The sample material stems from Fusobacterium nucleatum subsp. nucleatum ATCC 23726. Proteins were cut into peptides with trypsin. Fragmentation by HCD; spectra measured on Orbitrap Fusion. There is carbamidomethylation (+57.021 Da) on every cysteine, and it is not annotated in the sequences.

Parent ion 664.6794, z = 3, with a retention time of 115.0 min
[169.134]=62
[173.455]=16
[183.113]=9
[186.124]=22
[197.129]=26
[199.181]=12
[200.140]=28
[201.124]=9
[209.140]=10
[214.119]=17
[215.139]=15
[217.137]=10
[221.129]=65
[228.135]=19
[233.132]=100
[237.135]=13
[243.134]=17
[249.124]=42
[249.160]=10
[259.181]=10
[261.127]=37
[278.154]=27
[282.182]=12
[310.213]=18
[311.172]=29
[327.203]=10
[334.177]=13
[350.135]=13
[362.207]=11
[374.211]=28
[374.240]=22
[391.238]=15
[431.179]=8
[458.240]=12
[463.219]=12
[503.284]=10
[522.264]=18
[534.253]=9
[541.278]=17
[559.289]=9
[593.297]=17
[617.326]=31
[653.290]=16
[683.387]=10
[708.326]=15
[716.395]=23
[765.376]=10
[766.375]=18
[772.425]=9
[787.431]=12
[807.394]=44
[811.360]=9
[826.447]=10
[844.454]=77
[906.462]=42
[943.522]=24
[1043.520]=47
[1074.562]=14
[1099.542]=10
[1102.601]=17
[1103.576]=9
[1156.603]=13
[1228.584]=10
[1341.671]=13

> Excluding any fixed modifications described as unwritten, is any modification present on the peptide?
Yes, it is modified: oxidation on M1.

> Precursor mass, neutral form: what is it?
First m/z − 1.00728, then × 3: 1991.016 Da.

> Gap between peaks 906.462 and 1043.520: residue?
The match is histidine (H): gap 137.058, residue mass 137.059.

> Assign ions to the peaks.
ion	m/z
b_2-CH4SO	197.129
a_2	233.132
b_2	261.127
y_2	278.154
b_3-CH4SO	310.213
int(YGL)	334.177
int(EYG)	350.135
b_3	374.211
y_3	391.238
int(DSDL)	431.179
int(LEYG)	463.219
y_9++	522.264
y_5	593.297
y_6	708.326
b_7-CH4SO	772.425
y_7	807.394
y_8	906.462
y_9	1043.520
y_10	1156.603

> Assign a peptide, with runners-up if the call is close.
#1 M(+15.99)LLEYGLIHVVDSDLMK [0.99]
Probably mixed in: TFLPVNFTMVGAVNEGGIK, charge 3, m/z 665.35; its peaks: b_2 249.124, b_3 362.207, y_4 374.240, y_5 503.284, y_6 617.326, y_7 716.395, y_8 787.431, y_9 844.454, y_10 943.522, y_11 1074.562